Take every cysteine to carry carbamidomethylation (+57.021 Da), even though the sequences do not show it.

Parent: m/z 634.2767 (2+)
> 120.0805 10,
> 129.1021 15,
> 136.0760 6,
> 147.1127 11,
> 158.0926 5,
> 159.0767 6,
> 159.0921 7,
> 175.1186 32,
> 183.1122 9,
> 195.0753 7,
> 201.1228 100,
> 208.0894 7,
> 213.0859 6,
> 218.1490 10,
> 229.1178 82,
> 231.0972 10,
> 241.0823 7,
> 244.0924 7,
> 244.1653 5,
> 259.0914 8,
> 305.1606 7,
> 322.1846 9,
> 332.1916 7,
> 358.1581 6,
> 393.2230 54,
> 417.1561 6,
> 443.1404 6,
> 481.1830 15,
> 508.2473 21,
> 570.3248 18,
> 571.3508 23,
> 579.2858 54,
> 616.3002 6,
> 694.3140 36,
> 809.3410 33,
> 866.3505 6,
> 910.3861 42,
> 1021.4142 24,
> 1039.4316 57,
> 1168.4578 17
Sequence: VEETDDADAFR
Est. probability: 0.99
Modifications: none
Error: +1.9 ppm
Bond coverage: 10 of 10
Measured neutral mass: 1266.539 Da
Assignments: 120.0805 is immonium F | 158.0926 is y1-17 | 175.1186 is y1 | 201.1228 is a2 | 213.0859 is internal ET-18 | 229.1178 is b2 | 231.0972 is internal ET | 241.0823 is internal EE-18 | 259.0914 is internal EE | 305.1606 is y2-17 | 322.1846 is y2 | 358.1581 is b3 | 393.2230 is y3 | 508.2473 is y4 | 579.2858 is y5 | 694.3140 is y6 | 809.3410 is y7 | 910.3861 is y8 | 1021.4142 is y9-18 | 1039.4316 is y9 | 1168.4578 is y10

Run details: The proteins were cleaved with trypsin. Instrument used: Q Exactive. Fragmentation used: HCD.